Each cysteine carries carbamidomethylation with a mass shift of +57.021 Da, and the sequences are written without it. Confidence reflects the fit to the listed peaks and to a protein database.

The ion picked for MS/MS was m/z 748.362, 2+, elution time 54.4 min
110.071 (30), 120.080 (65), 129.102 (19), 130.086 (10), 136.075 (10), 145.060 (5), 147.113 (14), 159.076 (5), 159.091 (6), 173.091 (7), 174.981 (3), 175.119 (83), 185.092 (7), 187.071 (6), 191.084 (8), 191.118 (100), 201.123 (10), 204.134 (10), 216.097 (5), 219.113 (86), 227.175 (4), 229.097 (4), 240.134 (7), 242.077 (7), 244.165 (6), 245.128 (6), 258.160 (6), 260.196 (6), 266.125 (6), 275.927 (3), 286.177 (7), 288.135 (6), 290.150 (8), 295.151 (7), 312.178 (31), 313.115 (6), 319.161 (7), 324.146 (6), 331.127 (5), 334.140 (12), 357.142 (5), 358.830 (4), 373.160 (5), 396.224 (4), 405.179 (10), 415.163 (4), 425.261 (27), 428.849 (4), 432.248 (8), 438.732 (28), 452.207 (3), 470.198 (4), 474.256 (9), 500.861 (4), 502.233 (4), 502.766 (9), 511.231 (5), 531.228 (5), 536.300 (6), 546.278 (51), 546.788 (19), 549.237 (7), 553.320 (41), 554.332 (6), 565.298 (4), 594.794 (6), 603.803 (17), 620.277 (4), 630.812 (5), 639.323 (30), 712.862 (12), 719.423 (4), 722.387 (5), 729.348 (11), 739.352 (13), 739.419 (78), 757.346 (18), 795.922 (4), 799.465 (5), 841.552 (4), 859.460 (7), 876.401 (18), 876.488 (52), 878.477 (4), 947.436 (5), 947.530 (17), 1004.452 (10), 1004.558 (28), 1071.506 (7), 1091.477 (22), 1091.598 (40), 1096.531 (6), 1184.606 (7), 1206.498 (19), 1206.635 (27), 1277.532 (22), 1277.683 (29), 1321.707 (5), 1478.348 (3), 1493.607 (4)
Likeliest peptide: AFADSGAHWQLHR
Reliability: 0.99
Lower-ranked matches: none
Modifications: none; Monoisotopic mass: 1494.7116 Da; Cleavages seen: 10 of 12; Measured neutral mass: 1494.709 Da; Order not shown by the fragments: A1-F2, H8-W9
Peak identities: 175.119: y1 +R | 312.178: y2 +H | 425.261: y3 +L | 553.320: y4 +Q | 438.732: y6^2 +HW | 474.256: y7^2 +A | 502.766: y8^2 +G | 546.278: y9^2 +S | 219.113: b2 +AF | 290.150: b3 +A | 405.179: b4 +D | 549.237: b6 +SG | 295.151: y2-NH3 | 536.300: y4-NH3 | 594.794: y10-H2O^2 | 191.118: a2 | 739.352: p-H2O^2 | 145.060: internal SG | 159.076: internal AD-CO | 187.071: internal AD | 216.097: internal SGA | 266.125: internal GAH | 324.146: internal HW | 331.127: internal ADSG | 334.140: internal FAD | 452.207: internal HWQ | 110.071: imm H | 120.080: imm F | 159.091: imm W

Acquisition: The sample was taken from Homo sapiens. The fragments were produced by HCD.